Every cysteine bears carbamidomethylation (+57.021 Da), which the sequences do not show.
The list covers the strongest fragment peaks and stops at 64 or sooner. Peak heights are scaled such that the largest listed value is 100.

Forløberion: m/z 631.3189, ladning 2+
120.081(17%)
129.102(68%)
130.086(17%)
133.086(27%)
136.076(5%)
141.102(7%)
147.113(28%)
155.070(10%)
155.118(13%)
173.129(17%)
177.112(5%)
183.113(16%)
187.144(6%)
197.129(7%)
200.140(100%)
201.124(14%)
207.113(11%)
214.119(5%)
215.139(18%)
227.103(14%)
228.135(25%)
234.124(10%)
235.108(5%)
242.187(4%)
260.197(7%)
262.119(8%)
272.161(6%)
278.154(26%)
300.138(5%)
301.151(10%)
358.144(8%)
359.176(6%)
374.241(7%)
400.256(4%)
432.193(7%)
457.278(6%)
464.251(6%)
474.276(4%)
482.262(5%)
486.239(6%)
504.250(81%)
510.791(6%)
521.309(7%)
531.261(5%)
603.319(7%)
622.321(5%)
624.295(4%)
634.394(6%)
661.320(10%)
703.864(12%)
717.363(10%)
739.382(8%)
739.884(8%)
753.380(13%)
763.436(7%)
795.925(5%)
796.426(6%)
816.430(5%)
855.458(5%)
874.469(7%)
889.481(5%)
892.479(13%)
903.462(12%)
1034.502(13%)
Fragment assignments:
y1 +K: 147.11
y2 +M: 278.15
y4 +PE: 504.25
y5 +V: 603.32
y6 +N: 717.36
y7 +V: 816.43
y8 +S: 903.46
y9 +M: 1034.50
b2 +NI: 228.14
b3 +M: 359.18
y1-18: 129.10
y1-17: 130.09
y4-18: 486.24
a2: 200.14
internal VP: 197.13
internal VN: 214.12
internal PE: 227.10
internal SVN: 301.15
internal PEM: 358.14
internal MSVN: 432.19
ID: NIMSVNVPEMK
Match probability: 0.99
Molecular formula: C53H92N14O17S2
Calculated mass: 1260.6206 Da
Mass error: +2.1 ppm
Bonds covered: 8 of 10
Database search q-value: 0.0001
Protein: V-type ATP synthase subunit D (atpD, Q8RI80)
Residues whose order the peaks leave open: N1-I2, P8-E9
Likely interfering peptide: ELKEELFNLK, charge 2, m/z 631.85; its peaks: y2 260.20, y3 374.24, y4 521.31, y5 634.39, y6 763.44, y7 892.48

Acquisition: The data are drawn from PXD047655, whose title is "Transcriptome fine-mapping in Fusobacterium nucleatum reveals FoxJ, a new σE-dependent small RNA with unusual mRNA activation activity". The sample comes from Fusobacterium nucleatum subsp. nucleatum ATCC 23726. Sample details: strain: ATCC 23726; material: cells; genome: NZ_CP028109.1. Digestion of the proteins employed trypsin. MS2 spectra: HCD, acquired on Orbitrap Fusion.